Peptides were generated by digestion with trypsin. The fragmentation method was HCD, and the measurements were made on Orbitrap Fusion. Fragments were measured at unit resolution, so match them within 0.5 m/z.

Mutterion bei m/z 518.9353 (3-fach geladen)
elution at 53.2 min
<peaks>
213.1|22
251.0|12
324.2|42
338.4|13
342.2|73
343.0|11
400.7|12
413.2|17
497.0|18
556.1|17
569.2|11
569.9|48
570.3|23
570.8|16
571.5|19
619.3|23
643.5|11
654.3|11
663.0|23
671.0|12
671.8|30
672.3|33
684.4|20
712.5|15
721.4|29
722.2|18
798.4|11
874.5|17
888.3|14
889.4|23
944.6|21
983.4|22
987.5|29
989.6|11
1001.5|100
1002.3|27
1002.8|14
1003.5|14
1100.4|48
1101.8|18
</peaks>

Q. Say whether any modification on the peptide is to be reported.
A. Negative.

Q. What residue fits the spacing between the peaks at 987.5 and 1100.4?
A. With a residue mass of 113.1, leucine or isoleucine (L/I) matches the gap of 112.9.

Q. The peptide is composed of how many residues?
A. The peptide has 15 residues.

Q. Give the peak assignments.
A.
* 342.2 = y3+
* 944.6 = y9+
* 1001.5 = y10+
* 569.9 = y11++
* 643.5 = y12++
* 671.8 = y13++
* 721.4 = y14++
* 213.1 = b2+
* 987.5 = b10+
* 1100.4 = b11+
* 324.2 = y3-H2O+
* 663.0 = y13-H2O++
* 712.5 = y14-H2O++
* 1002.3 = y10+ M+1

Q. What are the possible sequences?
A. IVGFHGSSSDLIHSV, probability 99%

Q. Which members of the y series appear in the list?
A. y3, y9, y10, y11, y12, y13 and y14.

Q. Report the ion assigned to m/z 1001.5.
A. m/z 1001.5 is y10+: the last 10 residues (GSSSDLIHSV), charge 1+.

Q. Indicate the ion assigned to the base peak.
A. m/z 1001.5 is due to y10+, that is, the last 10 residues (GSSSDLIHSV), charge 1+.